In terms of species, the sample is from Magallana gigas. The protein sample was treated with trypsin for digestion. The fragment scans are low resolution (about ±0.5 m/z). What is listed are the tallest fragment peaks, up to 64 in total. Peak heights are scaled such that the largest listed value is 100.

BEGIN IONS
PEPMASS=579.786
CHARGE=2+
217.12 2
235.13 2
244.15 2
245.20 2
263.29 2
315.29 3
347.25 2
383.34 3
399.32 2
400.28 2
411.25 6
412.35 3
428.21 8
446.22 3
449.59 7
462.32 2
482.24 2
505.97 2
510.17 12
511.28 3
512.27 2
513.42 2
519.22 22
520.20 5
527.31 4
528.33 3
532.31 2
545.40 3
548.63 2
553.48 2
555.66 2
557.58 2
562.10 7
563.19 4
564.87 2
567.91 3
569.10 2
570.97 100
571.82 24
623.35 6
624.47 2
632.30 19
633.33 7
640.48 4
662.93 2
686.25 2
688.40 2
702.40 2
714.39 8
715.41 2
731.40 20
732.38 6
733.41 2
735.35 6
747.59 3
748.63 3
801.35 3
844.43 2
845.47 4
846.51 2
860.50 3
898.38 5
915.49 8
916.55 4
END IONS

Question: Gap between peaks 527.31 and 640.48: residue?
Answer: That is a gap of 113.17, so it matches leucine or isoleucine (L/I) (residue mass 113.08).

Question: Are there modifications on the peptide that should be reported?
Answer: None to report.

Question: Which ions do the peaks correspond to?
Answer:
- y5, 519.22
- y6 +I, 632.30
- y7 +V, 731.40
- y8 +I, 844.43
- y9 +A, 915.49
- b2 +QD, 244.15
- b3 +A, 315.29
- b4 +I, 428.21
- b5 +V, 527.31
- b6 +I, 640.48
- y7-NH3, 714.39
- b4-NH3, 411.25
- b5-NH3, 510.17
- b6-NH3, 623.35
- p-H2O++, 570.97
- b5-NH3 iso1, 511.28
- y5 iso1, 520.20
- b6-NH3 iso1, 624.47
- y6 iso1, 633.33
- y7-NH3 iso1, 715.41
- y7 iso1, 732.38
- y9 iso1, 916.55

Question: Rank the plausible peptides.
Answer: QDAIVIGDGDR (very likely, 90%)

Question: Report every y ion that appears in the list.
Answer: y5, y6, y7, y8 and y9.

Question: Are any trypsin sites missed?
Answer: Zero missed sites.

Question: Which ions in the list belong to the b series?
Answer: b2, b3, b4, b5 and b6.

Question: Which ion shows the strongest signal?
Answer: The peak at m/z 570.97 is p-H2O++: the whole peptide after loss of water.